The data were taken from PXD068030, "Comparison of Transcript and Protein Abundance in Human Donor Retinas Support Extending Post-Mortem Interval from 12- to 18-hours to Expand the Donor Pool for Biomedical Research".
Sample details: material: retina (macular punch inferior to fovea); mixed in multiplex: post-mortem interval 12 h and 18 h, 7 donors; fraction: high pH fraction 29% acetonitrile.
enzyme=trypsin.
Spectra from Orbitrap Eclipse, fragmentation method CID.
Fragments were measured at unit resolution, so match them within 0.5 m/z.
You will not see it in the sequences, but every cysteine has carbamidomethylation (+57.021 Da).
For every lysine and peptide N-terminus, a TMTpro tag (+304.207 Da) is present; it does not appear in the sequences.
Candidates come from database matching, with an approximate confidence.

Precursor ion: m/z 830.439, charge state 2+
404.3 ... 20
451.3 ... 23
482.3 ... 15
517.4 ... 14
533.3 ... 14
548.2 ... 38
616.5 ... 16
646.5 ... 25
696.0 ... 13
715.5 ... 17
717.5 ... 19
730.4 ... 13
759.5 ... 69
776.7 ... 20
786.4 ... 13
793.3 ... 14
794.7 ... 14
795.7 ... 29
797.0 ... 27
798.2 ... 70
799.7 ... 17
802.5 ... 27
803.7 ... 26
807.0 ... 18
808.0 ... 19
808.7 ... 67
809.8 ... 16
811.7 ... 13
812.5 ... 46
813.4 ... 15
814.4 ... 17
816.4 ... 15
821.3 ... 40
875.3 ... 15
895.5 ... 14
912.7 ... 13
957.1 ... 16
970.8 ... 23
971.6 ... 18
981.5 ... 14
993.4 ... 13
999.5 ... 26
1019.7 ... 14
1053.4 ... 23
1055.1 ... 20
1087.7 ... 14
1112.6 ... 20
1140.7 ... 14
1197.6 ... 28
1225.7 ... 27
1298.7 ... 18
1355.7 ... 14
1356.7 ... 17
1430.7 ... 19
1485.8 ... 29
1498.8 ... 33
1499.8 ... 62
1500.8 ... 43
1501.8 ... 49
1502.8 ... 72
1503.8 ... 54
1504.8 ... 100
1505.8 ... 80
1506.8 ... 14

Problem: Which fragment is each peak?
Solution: 821.3 [precursor-H2O 2+], 548.2 [y4], 1485.8 [b12], 1197.6 [y11], 1225.7 [b10], 999.5 [b8], 1053.4 [y9], 1112.6 [b9], 1298.7 [y12], 1356.7 [b11], 981.5 [b8-H2O], 1140.7 [y10], 730.4 [y6-H2O]

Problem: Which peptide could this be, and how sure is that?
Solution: GTGSGFTSLLMER
Match probability: 0.99

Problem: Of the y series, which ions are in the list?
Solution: y4, y9, y10, y11 and y12.

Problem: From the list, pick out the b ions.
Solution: b8, b9, b10, b11 and b12.

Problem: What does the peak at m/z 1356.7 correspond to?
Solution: m/z 1356.7 is assigned as b11, that is, the first 11 residues (GTGSGFTSLLM), charge 1+.

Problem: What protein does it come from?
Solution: Tubulin alpha chain-like 3 (TUBAL3, A6NHL2), residues 151 to 163 (not unique: other genes encoding it, 5).